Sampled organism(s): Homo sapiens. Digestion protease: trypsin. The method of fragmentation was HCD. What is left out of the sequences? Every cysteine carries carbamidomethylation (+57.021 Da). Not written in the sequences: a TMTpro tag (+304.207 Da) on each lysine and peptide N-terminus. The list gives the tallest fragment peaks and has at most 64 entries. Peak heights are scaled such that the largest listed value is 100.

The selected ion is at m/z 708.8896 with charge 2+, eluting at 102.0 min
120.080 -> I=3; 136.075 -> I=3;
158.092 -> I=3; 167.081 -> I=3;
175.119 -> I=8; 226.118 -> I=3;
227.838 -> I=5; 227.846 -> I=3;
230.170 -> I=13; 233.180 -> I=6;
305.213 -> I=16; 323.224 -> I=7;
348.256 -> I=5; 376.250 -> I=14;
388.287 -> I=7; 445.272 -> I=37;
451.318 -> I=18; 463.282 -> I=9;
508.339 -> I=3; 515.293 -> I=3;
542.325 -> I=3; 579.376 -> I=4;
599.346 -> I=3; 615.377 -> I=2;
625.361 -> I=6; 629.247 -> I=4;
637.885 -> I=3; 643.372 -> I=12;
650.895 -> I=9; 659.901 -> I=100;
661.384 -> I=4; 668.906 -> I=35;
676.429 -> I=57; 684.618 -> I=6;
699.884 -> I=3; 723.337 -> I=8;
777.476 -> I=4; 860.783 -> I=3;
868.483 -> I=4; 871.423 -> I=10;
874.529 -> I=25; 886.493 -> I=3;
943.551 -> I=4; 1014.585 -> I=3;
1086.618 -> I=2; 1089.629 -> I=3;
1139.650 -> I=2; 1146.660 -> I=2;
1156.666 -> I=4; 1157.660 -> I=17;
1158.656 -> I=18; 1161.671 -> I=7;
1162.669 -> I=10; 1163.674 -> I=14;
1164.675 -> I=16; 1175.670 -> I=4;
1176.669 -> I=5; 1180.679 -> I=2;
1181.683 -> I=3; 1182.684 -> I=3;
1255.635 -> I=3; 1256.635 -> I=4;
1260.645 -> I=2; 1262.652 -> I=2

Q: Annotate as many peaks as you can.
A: 226.118 [int(PQ)] | 305.213 [tag ion] | 348.256 [a1] | 376.250 [b1] | 445.272 [b2-H3PO4] | 451.318 [y1] | 542.325 [b3-H3PO4] | 579.376 [y2] | 643.372 [b4-H3PO4] | 659.901 [p-H3PO4²⁺] | 676.429 [y3] | 699.884 [p-H2O²⁺] | 723.337 [b4-H2O] | 777.476 [y4] | 868.483 [b6-H3PO4] | 874.529 [y5] | 943.551 [y6-H3PO4]

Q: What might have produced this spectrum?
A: AS(ph)PTPQK (prob. 99%)

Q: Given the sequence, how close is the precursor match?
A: Expected m/z 708.8908; deviation -1.7 ppm.

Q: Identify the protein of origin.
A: Neuronal migration protein doublecortin (DCX, O43602), residues 286 to 292.

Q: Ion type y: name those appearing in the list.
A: y1, y2, y3, y4 and y5.